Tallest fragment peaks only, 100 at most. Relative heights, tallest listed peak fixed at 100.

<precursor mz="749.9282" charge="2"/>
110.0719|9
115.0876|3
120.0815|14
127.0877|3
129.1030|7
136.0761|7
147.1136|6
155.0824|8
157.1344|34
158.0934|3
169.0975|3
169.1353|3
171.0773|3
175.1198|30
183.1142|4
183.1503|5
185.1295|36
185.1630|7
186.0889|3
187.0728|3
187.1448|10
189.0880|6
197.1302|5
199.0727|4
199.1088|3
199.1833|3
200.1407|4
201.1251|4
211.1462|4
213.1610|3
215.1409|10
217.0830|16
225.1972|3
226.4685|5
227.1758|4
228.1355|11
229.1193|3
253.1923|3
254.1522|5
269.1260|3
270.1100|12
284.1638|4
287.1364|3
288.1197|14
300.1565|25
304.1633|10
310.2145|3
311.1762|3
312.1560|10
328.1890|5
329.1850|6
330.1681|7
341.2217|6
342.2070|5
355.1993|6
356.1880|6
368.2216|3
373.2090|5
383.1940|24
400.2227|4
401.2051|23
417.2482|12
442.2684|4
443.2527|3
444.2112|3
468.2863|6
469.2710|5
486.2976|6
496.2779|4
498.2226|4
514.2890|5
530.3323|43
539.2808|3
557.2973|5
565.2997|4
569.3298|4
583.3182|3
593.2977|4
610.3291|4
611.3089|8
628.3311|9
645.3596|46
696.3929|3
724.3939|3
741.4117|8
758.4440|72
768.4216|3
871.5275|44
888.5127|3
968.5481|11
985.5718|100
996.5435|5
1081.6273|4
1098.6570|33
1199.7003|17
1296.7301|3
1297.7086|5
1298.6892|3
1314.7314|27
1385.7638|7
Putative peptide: LADTLNLIDIIER
How sure: confident, 99%
Could also be: nothing close
PTMs: none; Elemental formula: C66H115N17O22; Calculated mass: 1497.8403 Da; Precursor mass error: +1.1 ppm; Share of listed intensity explained: 80%; Stretches of unproven order: none
Ion assignments: {"y8": 985.5718, "y6": 758.4440, "y5": 645.3596, "y7": 871.5275, "y4": 530.3323, "b2": 185.1295, "a2": 157.1344, "y9": 1098.6570, "y1": 175.1198, "y11": 1314.7314, "b3": 300.1565, "b4-H2O": 383.1940, "b4": 401.2051, "y10": 1199.7003, "DT internal": 217.0830, "ADT internal": 288.1197, "y3": 417.2482, "ADT-H2O internal": 270.1100, "y8-NH3": 968.5481, "LN internal": 228.1355, "TL internal": 215.1409, "y2": 304.1633, "DTL-H2O internal": 312.1560, "TL-CO internal": 187.1448, "b6": 628.3311, "b6-NH3": 611.3089, "b7": 741.4117, "y12": 1385.7638, "DTL internal": 330.1681, "LNL internal": 341.2217, "DT-CO internal": 189.0880, "a5": 486.2976, "TLN internal": 329.1850, "a4": 373.2090, "b5": 514.2890, "y11-NH3": 1297.7086, "TL-H2O internal": 197.1302, "LN-CO internal": 200.1407, "DT-H2O internal": 199.0727, "LI internal": 227.1758, "TLNL internal": 442.2684, "y3-NH3": 400.2227, "y9-NH3": 1081.6273, "b5-H2O": 496.2779, "ID-CO internal": 201.1251, "LI-CO internal": 199.1833, "y2-NH3": 287.1364, "AD internal": 187.0728, "DTLN internal": 444.2112, "b7-NH3": 724.3939, "ID internal": 229.1193, "y1-NH3": 158.0934, "y11-H2O": 1296.7301}

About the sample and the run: The digesting enzyme was trypsin. Fragmentation by HCD.